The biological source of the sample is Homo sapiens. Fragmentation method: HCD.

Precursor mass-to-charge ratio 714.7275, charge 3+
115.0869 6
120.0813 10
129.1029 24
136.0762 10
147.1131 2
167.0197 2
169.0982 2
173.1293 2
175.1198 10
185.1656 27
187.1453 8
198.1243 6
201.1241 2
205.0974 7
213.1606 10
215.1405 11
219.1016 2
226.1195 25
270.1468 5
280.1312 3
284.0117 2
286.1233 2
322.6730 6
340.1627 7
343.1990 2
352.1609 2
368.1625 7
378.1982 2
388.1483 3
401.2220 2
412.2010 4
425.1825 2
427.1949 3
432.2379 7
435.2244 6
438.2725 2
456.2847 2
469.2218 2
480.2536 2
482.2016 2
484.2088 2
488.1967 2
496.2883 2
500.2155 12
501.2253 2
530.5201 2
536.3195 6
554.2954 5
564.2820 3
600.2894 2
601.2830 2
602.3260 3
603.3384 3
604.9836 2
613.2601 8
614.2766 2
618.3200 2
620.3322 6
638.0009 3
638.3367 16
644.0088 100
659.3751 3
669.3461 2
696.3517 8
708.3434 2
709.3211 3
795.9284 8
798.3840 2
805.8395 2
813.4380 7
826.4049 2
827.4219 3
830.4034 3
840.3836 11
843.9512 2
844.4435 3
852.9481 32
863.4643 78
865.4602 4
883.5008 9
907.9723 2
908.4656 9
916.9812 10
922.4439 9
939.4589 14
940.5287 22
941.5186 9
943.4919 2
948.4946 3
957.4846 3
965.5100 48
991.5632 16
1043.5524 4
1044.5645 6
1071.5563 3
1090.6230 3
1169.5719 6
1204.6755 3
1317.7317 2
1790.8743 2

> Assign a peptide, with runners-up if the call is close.
IVPQNSGEINVKPTEFITR (prob. 99%)

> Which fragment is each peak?
- 120.0813: imm. F
- 175.1198: y1+
- 185.1656: a2+
- 213.1606: b2+
- 340.1627: PQN internal
- 388.1483: NSGE internal
- 427.1949: PQNS internal
- 432.2379: y7++
- 438.2725: b4+
- 496.2883: y8++
- 536.3195: y4+
- 613.2601: PQNSGE internal
- 644.0088: y17+++
- 659.3751: y11++
- 795.9284: y14++
- 843.9512: y15-H2O++
- 844.4435: y15-NH3++
- 852.9481: y15++
- 863.4643: y7+
- 907.9723: y16-H2O++
- 908.4656: y16-NH3++
- 916.9812: y16++
- 965.5100: y17++
- 991.5632: y8+
- 1090.6230: y9+
- 1204.6755: y10+